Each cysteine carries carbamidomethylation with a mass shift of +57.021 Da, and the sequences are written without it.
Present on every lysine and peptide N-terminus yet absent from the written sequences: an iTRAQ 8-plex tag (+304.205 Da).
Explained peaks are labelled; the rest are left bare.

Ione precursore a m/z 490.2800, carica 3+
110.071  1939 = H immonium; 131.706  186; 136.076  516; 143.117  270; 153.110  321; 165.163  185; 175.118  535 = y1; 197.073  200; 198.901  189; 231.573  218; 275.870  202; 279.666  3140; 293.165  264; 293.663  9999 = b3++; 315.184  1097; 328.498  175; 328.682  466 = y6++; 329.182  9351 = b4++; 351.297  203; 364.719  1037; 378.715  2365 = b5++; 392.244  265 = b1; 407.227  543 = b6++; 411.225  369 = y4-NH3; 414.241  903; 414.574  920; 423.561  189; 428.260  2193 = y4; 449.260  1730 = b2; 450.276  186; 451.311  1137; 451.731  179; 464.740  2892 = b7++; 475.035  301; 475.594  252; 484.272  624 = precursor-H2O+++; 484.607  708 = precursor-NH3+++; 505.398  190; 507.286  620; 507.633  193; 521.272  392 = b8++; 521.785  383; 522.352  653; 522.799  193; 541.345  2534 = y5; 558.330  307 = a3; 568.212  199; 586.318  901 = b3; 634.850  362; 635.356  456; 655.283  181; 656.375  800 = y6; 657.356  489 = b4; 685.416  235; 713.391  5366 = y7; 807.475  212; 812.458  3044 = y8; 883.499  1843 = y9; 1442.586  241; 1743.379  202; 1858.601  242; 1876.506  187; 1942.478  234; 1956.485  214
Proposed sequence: SGHAVGDIPGVR (confidence 90%)
PTMs: only the fixed ones; Chemical formula: C56[13C]7H105N20[15N]O19; Calculated mass: 1467.8101 Da; Precursor mass error: +5.5 ppm; Matched intensity: 74%; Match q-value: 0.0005; Source protein: 40S ribosomal protein S23 (PTTT1_LOCUS29225, A0A8J9S7H6); Residues: 108-119; Neutral mass: 1467.818 Da; Residues the ladder does not order: P9-V11

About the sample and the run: The sample derives from Phaeodactylum tricornutum. Sample details: material: cells. The digest was prepared with trypsin. Mass spectrometer: LTQ Orbitrap Velos.